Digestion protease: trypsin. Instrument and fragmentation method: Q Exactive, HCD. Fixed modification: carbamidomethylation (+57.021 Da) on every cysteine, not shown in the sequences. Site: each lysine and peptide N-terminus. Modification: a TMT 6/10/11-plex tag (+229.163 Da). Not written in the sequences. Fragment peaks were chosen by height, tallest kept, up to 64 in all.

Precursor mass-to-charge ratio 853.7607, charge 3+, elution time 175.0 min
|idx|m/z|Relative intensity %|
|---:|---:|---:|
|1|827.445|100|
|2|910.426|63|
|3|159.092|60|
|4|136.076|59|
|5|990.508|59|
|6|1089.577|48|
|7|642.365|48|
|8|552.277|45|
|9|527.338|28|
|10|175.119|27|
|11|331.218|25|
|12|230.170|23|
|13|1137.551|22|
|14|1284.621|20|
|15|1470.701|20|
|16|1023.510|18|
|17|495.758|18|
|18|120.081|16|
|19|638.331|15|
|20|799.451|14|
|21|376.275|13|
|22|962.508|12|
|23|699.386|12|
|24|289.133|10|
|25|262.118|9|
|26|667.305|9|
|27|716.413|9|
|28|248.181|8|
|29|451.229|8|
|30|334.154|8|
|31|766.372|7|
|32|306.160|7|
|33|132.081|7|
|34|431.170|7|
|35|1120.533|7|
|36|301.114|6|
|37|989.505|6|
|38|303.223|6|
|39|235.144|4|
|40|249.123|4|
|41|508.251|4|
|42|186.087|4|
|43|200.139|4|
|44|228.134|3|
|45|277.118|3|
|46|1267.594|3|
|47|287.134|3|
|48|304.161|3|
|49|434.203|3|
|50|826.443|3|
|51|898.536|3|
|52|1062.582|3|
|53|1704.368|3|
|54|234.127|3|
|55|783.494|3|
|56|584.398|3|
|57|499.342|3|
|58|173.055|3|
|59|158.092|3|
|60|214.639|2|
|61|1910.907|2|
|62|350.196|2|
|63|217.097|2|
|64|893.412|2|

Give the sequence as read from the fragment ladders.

Precursor m/z 853.7607, charge 3+, neutral mass 2558.260 Da.

With water plus a proton (19.018) as the starting point, the y ladder from the C-terminus reads:
y1 175.119: +156.101 = R
y2 304.161: +129.042 = E
y3 451.229: +147.068 = F
y4 552.277: +101.048 = T
y5 667.305: +115.028 = D
y6 766.372: +99.067 = V
y8 910.426: +144.054 = possibly G + S
y9 1023.510: +113.084 = L/I
y10 1137.551: +114.041 = N
y11 1284.621: +147.070 = F
y12 1470.701: +186.080 = W
From the final y ion to the whole peptide (MH+): 1088.57 = an open gap

b series from the N-terminal end, starting value H+ (1.007):
b1 331.218: +330.211 = T with the terminal +229.16
b3 527.338: +196.120 = possibly P + V
b4 642.365: +115.027 = D
b5 699.386: +57.021 = G
b6 827.445: +128.059 = Q
b7 990.508: +163.063 = Y
b8 1089.577: +99.069 = V

Combined: T{196.120}DGQYVWFNL{144.054}VDTFER. These steps give only the mass of each gap. Leu and Ile weigh the same, so both are written L.

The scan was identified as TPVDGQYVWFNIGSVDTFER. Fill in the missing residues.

196.120 = PV (calculated 196.121)
144.054 = GS (calculated 144.053)
Whole peptide: calculated 2558.264 Da, measured 2558.260.

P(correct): 0.99
What each peak is: [(120.081, "imm(F)"), (136.076, "imm(Y)"), (158.092, "y1-NH3"), (159.092, "imm(W)"), (173.055, "int(DG)"), (175.119, "y1"), (186.087, "int(GQ)"), (200.139, "int(NI-CO)"), (228.134, "int(NI)"), (230.170, "tag ion"), (249.123, "int(TF)"), (262.118, "int(FN)"), (277.118, "int(FE)"), (287.134, "y2-NH3"), (301.114, "int(DGQ)"), (303.223, "a1"), (304.161, "y2"), (331.218, "b1"), (334.154, "y5^2+"), (434.203, "y3-NH3"), (451.229, "y3"), (499.342, "a3"), (527.338, "b3"), (552.277, "y4"), (642.365, "b4"), (667.305, "y5"), (699.386, "b5"), (766.372, "y6"), (799.451, "a6"), (827.445, "b6"), (910.426, "y8"), (962.508, "a7"), (990.508, "b7"), (1023.510, "y9"), (1089.577, "b8"), (1120.533, "y10-NH3"), (1137.551, "y10"), (1267.594, "y11-NH3"), (1284.621, "y11"), (1470.701, "y12")]